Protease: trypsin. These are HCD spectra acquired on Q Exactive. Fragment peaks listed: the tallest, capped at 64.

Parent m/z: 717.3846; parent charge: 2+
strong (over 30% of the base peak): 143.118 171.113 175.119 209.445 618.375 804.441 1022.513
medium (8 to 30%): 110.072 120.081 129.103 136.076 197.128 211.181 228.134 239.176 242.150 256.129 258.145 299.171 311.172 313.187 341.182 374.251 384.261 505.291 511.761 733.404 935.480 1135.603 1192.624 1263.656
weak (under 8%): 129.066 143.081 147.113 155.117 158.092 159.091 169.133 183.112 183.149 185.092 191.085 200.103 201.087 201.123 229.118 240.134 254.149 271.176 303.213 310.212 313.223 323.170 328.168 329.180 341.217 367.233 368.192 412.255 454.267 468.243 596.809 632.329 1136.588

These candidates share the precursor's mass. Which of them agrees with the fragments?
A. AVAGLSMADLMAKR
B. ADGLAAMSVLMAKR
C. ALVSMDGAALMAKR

A, which is AVAGLSMADLMAKR.

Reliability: firm
Peak annotations: int(AG) 129.066; a2+ 143.118; y1-NH3+ 158.092; b2+ 171.113; y1+ 175.119; int(LS-H2O) 183.112; int(LS) 201.123; int(VAG) 228.134; int(DL) 229.118; int(GLS-H2O) 240.134; b3+ 242.150; int(GLS) 258.145; a4+ 271.176; b4+ 299.171; y2+ 303.213; int(AGLS) 329.180; int(VAGL) 341.217; y3+ 374.251; a5+ 384.261; b5+ 412.255; y8++ 468.243; y4+ 505.291; y9++ 511.761; y11++ 596.809; y5+ 618.375; y12++ 632.329; y6+ 733.404; y7+ 804.441; y8+ 935.480; y9+ 1022.513; y10+ 1135.603; y11+ 1192.624; y12+ 1263.656